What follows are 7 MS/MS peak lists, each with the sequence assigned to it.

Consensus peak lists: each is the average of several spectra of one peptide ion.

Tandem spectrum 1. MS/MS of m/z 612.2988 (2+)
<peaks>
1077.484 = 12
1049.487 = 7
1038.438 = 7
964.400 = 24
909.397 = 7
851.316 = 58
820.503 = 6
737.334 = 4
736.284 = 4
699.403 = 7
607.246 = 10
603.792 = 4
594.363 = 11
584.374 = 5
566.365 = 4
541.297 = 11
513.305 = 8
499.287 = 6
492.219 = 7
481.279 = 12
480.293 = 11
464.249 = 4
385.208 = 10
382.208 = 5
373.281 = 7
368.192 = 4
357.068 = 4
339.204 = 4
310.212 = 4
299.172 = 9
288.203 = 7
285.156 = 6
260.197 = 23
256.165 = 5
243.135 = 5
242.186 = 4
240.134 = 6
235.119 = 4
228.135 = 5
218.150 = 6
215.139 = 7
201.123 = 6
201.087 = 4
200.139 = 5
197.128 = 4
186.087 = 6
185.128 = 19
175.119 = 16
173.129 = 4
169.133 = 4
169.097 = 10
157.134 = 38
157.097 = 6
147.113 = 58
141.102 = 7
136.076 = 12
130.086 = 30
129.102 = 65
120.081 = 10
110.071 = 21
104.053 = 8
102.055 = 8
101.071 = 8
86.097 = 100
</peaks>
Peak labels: 147.11 is y1, 260.20 is y2, 373.28 is y3, 492.22 is b4, 607.25 is b5, 736.28 is b6, 851.32 is b7, 964.40 is b8, 1077.48 is b9, 129.10 is y1-H2O, 130.09 is y1-NH3, 242.19 is y2-H2O, 1049.49 is y9-H2O, 86.10 is imm. L/I, 102.06 is imm. E, 136.08 is imm. Y
Call: RGYDDEDILK
Assignment confidence: very strong, 99%
Elemental formula: C52H82N14O20

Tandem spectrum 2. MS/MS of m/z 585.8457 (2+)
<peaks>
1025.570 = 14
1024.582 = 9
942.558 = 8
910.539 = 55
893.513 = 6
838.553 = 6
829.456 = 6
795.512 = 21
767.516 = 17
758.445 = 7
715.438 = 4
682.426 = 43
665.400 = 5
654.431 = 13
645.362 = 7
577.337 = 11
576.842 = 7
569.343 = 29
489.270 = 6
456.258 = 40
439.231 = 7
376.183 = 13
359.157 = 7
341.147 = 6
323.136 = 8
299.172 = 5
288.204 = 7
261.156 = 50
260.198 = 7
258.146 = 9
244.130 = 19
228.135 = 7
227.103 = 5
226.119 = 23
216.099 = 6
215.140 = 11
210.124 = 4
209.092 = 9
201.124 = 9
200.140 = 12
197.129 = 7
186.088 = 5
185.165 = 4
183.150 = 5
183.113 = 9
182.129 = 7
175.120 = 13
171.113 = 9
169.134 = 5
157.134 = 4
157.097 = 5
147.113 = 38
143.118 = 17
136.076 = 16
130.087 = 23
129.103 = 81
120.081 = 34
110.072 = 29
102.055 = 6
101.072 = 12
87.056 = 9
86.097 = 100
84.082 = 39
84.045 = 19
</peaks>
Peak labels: 147.11 is y1, 261.16 is y2, 376.18 is y3, 489.27 is y4, 715.44 is y6, 456.26 is b4, 569.34 is b5, 682.43 is b6, 795.51 is b7, 910.54 is b8, 1024.58 is b9, 129.10 is y1-H2O, 130.09 is y1-NH3, 244.13 is y2-NH3, 359.16 is y3-NH3, 439.23 is b4-NH3, 665.40 is b6-NH3, 893.51 is b8-NH3, 654.43 is a6, 767.52 is a7, 576.84 is prec-H2O²⁺, 577.34 is prec-NH3²⁺, 84.08 is imm. K-NH3, 86.10 is imm. L/I, 87.06 is imm. N
Call: RLADLLLDNK
Assignment confidence: very strong, 99%
Elemental formula: C51H91N15O16

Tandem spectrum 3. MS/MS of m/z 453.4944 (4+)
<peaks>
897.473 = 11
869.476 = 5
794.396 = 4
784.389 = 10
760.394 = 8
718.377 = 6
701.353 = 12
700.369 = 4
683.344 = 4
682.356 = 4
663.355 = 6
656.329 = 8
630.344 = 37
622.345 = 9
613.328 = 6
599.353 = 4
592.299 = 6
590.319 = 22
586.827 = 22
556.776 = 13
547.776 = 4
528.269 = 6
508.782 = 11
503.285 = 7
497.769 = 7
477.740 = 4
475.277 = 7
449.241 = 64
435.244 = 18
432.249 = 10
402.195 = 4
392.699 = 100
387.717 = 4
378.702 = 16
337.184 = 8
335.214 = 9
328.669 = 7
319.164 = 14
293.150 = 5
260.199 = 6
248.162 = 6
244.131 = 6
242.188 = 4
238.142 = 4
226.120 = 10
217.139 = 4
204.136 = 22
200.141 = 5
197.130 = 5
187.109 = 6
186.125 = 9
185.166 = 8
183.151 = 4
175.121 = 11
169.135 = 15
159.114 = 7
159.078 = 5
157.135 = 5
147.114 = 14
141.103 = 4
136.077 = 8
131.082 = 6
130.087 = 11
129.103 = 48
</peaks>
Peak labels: 147.11 is y1, 204.14 is y2, 319.16 is y3, 432.25 is y4, 503.29 is y5, 590.32 is y6, 718.38 is y7, 528.27 is b4, 293.15 is b5²⁺, 656.33 is b6, 328.67 is b6²⁺, 784.39 is b7, 392.70 is b7²⁺, 897.47 is b8, 449.24 is b8²⁺, 497.77 is b9²⁺, 129.10 is y1-H2O, 130.09 is y1-NH3, 186.13 is y2-H2O, 187.11 is y2-NH3, 700.37 is y7-H2O, 701.35 is y7-NH3, 869.48 is a8, 131.08 is SA-CO internal, 159.08 is SA internal, 169.14 is PV-CO internal, 197.13 is PV internal
Call: RFSHGAQLPVQSALDGK
Assignment confidence: very strong, 99%
Elemental formula: C79H127N25O24

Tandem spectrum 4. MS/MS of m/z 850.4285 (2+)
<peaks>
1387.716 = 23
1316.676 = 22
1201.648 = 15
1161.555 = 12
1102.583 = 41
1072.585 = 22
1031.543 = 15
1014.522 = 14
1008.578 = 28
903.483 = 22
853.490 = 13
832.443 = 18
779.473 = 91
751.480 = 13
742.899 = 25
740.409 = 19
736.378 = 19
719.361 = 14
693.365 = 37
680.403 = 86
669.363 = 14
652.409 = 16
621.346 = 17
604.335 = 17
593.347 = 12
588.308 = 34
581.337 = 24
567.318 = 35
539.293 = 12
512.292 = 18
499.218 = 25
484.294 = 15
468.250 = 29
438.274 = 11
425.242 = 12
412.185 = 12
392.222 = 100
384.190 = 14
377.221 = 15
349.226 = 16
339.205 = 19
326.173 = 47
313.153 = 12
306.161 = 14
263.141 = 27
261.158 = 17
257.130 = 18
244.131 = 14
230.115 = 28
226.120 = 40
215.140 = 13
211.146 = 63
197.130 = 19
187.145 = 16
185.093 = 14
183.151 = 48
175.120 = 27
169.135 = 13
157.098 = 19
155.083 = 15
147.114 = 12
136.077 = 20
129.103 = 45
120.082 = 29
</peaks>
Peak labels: 147.11 is y1, 261.16 is y2, 604.34 is y5, 719.36 is y6, 832.44 is y7, 903.48 is y8, 1031.54 is y9, 1102.58 is y10, 1201.65 is y11, 1316.68 is y12, 1387.72 is y13, 185.09 is b2, 313.15 is b3, 384.19 is b4, 499.22 is b5, 129.10 is y1-H2O, 244.13 is y2-NH3, 1014.52 is y9-NH3, 157.10 is a2, 412.19 is PQAD internal
Call: SPQADVAQALDTLENK
Assignment confidence: very strong, 99%
Elemental formula: C71H118N20O28

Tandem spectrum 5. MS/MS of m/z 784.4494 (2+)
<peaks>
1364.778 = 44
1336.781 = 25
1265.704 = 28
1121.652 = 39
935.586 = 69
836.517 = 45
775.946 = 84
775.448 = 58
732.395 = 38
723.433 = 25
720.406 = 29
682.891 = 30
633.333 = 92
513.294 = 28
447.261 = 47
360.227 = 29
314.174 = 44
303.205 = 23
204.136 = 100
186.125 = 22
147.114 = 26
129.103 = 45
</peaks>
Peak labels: 147.11 is y1, 204.14 is y2, 303.21 is y3, 360.23 is y4, 447.26 is y5, 732.40 is y8, 513.29 is b4, 723.43 is b6, 836.52 is b7, 935.59 is b8, 1121.65 is b10, 1265.70 is b12, 1364.78 is b13, 682.89 is b13²⁺, 129.10 is y1-H2O, 186.13 is y2-H2O, 1336.78 is a13, 775.45 is prec-H2O²⁺, 775.95 is prec-NH3²⁺
Call: RKNNPLLVGESGVGK
Assignment confidence: very strong, 99%
Elemental formula: C67H118N22O21

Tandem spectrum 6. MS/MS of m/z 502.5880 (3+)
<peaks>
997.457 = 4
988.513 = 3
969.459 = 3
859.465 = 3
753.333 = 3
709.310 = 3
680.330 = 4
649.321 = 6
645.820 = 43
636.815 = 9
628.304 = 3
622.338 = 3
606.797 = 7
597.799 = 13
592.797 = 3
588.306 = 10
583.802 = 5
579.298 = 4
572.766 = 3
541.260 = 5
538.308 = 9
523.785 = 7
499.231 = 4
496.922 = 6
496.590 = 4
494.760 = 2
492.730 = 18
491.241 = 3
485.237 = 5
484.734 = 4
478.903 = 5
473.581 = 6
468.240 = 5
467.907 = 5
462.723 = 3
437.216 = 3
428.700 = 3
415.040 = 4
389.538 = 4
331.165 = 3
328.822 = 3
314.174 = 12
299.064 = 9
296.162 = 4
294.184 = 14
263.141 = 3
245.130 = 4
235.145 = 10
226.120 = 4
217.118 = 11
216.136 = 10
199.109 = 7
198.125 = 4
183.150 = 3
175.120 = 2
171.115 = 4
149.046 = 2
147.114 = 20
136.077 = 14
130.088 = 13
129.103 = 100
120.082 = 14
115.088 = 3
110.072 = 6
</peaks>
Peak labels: 147.11 is y1, 294.18 is y2, 538.31 is y4, 523.79 is y9²⁺, 588.31 is y10²⁺, 645.82 is y11²⁺, 473.58 is y12³⁺, 216.14 is b2, 331.17 is b3, 484.73 is b9²⁺, 606.80 is b11²⁺, 680.33 is b12²⁺, 129.10 is y1-H2O, 130.09 is y1-NH3, 579.30 is y10-H2O²⁺, 636.82 is y11-H2O²⁺, 198.13 is b2-H2O, 199.11 is b2-NH3, 496.59 is prec-H2O³⁺, 496.92 is prec-NH3³⁺, 245.13 is PF internal, 110.07 is imm. H, 120.08 is imm. F
Call: SKDEGGRHTPFFK
Assignment confidence: very strong, 99%
Elemental formula: C67H100N20O20

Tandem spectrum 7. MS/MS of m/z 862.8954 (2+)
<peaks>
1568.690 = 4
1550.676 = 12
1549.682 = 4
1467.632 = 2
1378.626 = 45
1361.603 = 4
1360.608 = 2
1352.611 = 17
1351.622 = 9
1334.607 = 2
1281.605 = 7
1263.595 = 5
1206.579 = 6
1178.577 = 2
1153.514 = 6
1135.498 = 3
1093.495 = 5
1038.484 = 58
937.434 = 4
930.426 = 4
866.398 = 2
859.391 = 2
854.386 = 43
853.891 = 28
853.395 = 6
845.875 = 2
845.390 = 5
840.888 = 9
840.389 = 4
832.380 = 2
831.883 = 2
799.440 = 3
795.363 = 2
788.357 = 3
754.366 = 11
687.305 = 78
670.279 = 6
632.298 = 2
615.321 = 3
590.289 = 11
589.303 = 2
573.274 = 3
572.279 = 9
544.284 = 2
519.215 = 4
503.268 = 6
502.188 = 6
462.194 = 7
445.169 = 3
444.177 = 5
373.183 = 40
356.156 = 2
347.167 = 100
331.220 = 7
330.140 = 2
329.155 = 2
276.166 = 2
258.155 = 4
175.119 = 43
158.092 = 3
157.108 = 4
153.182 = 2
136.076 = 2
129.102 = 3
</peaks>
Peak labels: 175.12 is y1, 347.17 is y3, 462.19 is y4, 519.22 is y5, 632.30 is y6, 795.36 is y7, 866.40 is y8, 937.43 is y9, 1038.48 is y10, 1153.51 is y11, 1352.61 is y13, 1467.63 is y14, 1568.69 is y15, 258.16 is b2, 373.18 is b3, 572.28 is b5, 687.31 is b6, 788.36 is b7, 859.39 is b8, 930.43 is b9, 1093.50 is b10, 1206.58 is b11, 1263.60 is b12, 1378.63 is b13, 1550.68 is b15, 157.11 is y1-H2O, 158.09 is y1-NH3, 329.16 is y3-H2O, 330.14 is y3-NH3, 444.18 is y4-H2O, 445.17 is y4-NH3, 502.19 is y5-NH3, 1135.50 is y11-H2O, 1334.61 is y13-H2O, 356.16 is b3-NH3, 670.28 is b6-NH3, 1360.61 is b13-H2O, 1361.60 is b13-NH3, 544.28 is a5, 1178.58 is a11, 853.89 is prec-H2O²⁺, 854.39 is prec-NH3²⁺, 136.08 is imm. Y, 573.27 is b5 13C
Call: RTDAQN[Deamidated]TAAYIGN[Deamidated]GDR
Assignment confidence: very strong, 99%
Elemental formula: C69H109N23O29

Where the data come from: The sample was sourced from Escherichia coli. MS/MS fragmentation: HCD.